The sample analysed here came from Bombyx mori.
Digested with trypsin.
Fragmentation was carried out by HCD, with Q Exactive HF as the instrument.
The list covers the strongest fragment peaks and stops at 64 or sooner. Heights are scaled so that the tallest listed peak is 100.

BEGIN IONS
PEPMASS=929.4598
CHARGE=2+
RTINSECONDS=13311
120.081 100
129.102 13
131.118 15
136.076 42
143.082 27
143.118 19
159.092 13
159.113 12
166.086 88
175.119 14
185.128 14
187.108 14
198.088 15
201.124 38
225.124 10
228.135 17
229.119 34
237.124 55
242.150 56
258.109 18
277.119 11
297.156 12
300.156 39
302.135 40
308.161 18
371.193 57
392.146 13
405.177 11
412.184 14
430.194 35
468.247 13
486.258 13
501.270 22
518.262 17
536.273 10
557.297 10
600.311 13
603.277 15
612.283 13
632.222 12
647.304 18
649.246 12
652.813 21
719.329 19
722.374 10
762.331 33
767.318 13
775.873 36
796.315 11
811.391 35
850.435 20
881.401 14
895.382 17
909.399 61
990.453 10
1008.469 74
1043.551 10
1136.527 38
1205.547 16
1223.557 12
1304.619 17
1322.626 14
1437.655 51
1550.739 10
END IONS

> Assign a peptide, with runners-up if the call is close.
IQEFEDFVQSVDIAAF
Match confidence: 99%

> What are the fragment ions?
120.081 (F immonium); 166.086 (y1); 1008.469 (b8); 909.399 (b7); 371.193 (b3); 242.150 (b2); 237.124 (y2); 1437.655 (b12); 302.135 (internal SVD); 300.156 (internal DIA); 201.124 (internal DI-CO); 1136.527 (b9); 430.194 (internal QSVD); 229.119 (internal DI); 762.331 (b6); 143.082 (internal AA); 850.435 (y8); 308.161 (y3); 258.109 (internal QE); 647.304 (b5); 518.262 (b4); 1304.619 (b11-H2O); 228.135 (internal VQ); 1205.547 (b10-H2O); 1322.626 (b11); 185.128 (internal IA); 187.108 (internal SV); 881.401 (a7); 392.146 (internal FED); 159.113 (internal SV-CO); 1223.557 (b10); 277.119 (internal EF); 405.177 (internal QEF); 225.124 (b2-NH3); 722.374 (y7); 1550.739 (b13); 990.453 (b8-H2O); 536.273 (y5)

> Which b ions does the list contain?
b2, b3, b4, b5, b6, b7, b8, b9, b10, b11, b12 and b13.

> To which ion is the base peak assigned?
Ion: F immonium. m/z: 120.081. Corresponds to the immonium ion of phenylalanine.

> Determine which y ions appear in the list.
y1, y2, y3, y5, y7 and y8.

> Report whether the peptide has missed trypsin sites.
Count: 0.